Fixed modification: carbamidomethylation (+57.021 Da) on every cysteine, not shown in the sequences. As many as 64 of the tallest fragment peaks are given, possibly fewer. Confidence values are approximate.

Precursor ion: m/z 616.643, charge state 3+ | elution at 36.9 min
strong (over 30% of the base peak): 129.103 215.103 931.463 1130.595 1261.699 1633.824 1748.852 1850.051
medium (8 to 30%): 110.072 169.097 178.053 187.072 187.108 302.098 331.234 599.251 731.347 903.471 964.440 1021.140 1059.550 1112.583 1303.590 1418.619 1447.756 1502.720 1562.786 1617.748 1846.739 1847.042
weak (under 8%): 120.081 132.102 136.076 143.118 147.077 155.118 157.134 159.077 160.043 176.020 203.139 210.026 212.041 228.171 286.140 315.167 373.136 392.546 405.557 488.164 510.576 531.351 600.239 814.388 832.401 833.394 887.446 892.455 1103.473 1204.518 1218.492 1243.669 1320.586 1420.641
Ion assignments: 132.102 (y1) | 136.076 (imm(Y)) | 187.108 (a2) | 203.139 (y2) | 215.103 (b2) | 286.140 (b3) | 302.098 (int. DAD) | 331.234 (y3) | 373.136 (int. DADA) | 531.351 (y5) | 731.347 (int. PRQYAD) | 814.388 (b15-H2O++) | 1261.699 (y11) | 1418.619 (b13) | 1447.756 (y13) | 1562.786 (y14) | 1633.824 (y15) | 1748.852 (y16)
Best candidate: VDADADPRQYADTVKAL (high)
Formula: C79H126N22O29 | Calculated monoisotopic mass: 1846.9061 Da | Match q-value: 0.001 | Protein match: Monocyte differentiation antigen CD14 (CD14, P08571) | Residues: 73-89 | Species: Homo sapiens | Residues whose order the peaks leave open: A5-D6, P7-D12

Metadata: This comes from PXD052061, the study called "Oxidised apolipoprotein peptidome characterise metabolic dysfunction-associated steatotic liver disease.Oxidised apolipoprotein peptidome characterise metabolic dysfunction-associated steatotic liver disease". Sample from Homo sapiens. A protease was not used on the sample before the peptides were measured. Instrument of acquisition: Q Exactive.